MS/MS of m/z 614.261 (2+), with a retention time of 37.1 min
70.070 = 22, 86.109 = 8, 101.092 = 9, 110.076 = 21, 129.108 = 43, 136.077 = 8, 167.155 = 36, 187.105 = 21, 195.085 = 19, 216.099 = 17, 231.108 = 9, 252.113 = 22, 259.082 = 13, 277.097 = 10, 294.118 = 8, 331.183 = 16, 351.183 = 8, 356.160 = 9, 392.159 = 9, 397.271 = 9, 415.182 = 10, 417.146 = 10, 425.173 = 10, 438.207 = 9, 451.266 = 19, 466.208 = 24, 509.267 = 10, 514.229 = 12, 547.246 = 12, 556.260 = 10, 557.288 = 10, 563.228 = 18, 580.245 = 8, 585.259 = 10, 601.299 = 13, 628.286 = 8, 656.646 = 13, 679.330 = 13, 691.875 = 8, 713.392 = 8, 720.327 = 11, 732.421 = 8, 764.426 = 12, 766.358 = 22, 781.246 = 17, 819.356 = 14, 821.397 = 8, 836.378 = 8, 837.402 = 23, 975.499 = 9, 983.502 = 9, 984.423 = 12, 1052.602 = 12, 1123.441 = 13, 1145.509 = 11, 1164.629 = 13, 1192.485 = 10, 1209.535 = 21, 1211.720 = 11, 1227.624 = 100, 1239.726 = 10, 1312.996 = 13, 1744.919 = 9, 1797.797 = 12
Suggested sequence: NEM[Oxidation]ASVNHYF
Confidence in the match: 0.99
Not ruled out: none close
Formula: C53H74N14O18S | Monoisotopic mass: 1226.5026 Da | Explained intensity: 15% | Protein: Dynein axonemal intermediate chain 3 (DNAI3, Q8IWG1) | Organism: Homo sapiens
Marked peaks: 136.08 imm(Y); 216.10 a2; 466.21 y3; 563.23 y4-NH3; 580.25 y4; 679.33 y5; 766.36 y6; 837.40 y7; 984.42 y8

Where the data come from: The sample material stems from Homo sapiens. Conditions of this sample: strain: LCL 721.220; material: B-lymphoblast cell line; genotype: HLA-B*44:02 with tapasin; extract: MHC class I immunoaffinity purified peptides, acid eluted; fraction: 8. Protease treatment was omitted before the peptides were measured. Data were collected on TripleTOF 5600.